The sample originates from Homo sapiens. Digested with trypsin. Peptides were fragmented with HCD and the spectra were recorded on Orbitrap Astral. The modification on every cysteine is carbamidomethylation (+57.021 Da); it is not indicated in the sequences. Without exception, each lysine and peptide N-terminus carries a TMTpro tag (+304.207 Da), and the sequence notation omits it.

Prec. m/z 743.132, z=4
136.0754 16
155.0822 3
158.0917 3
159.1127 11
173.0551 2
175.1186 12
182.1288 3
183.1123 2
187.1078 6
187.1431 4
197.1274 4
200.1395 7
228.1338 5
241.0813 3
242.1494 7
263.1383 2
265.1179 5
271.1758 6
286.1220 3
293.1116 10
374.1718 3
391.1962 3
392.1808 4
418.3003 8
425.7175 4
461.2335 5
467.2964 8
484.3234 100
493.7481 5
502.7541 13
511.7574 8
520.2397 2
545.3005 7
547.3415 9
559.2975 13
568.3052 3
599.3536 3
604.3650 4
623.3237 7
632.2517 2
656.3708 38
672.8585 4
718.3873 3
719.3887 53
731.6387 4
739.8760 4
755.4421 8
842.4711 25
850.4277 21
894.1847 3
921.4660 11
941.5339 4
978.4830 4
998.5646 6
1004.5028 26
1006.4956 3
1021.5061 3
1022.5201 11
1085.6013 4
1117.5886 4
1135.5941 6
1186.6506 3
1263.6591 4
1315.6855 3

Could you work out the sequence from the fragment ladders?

The uncharged mass of the precursor at m/z 743.132 (4+) is 2968.499 Da.

From a start of water plus a proton (19.018), the y ions read from the C-terminal end:
y1 175.1186: +156.1008 = R
y? 484.3234: +309.2048 = an open gap
y? 599.3536: +115.0302 = D
y? 656.3708: +57.0172 = G
y? 755.4421: +99.0713 = V
y? 842.4711: +87.0290 = S
y? 941.5339: +99.0628 = V
y? 998.5646: +57.0307 = G
y? 1085.6013: +87.0367 = S
y? 1186.6506: +101.0493 = T
y? 1315.6855: +129.0349 = E
Delta mass, final y ion to intact peptide (MH+): 1653.82 = an open gap

b ladder from the N-terminus, baseline proton = 1.007:
b1 418.3003: +417.2930 = L/I with the terminal +304.21
b2 547.3415: +129.0412 = E
b3 604.3650: +57.0235 = G
b4 719.3887: +115.0237 = D
b5 850.4277: +131.0390 = M
b6 921.4660: +71.0383 = A
b7 1022.5201: +101.0541 = T
b8 1135.5941: +113.0740 = L/I
b9 1263.6591: +128.0650 = Q

Across the two ladders, b 1263.6591 to the complement of y 1315.6855: 391.17 = an open gap

Putting the steps together: LEGDMATLQ<gap 391.17>ETSGVSVGD<gap 309.2048>R. This is not a full sequence. L stands for leucine or isoleucine, which have the same mass.

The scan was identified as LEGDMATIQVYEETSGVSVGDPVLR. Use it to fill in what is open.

391.17 = VYE (calculated 391.174)
309.2048 = PVL (calculated 309.205)
Total: 2968.502 Da calculated, 2968.499 Da from the precursor.

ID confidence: high, 99%
Fragment matches:
imm. Y: 136.0754
y1-NH3: 158.0917
internal VS-CO: 159.1127
internal GD: 173.0551
y1: 175.1186
internal VS: 187.1078
internal PV: 197.1274
internal QV-CO: 200.1395
internal QV: 228.1338
internal IQ: 242.1494
internal VY: 263.1383
internal YE-CO: 265.1179
y2-NH3: 271.1758
internal YE: 293.1116
internal VYE-H2O: 374.1718
internal QVY: 391.1962
internal VYE: 392.1808
b1: 418.3003
y4-NH3: 467.2964
y4: 484.3234
internal QVYE: 520.2397
b2: 547.3415
y5: 599.3536
b3: 604.3650
y6: 656.3708
b4: 719.3887
y7: 755.4421
y8: 842.4711
b5: 850.4277
b6: 921.4660
y9: 941.5339
y10: 998.5646
b7-H2O: 1004.5028
b7: 1022.5201
y11: 1085.6013
b8-H2O: 1117.5886
b8: 1135.5941
y12: 1186.6506
b9: 1263.6591
y13: 1315.6855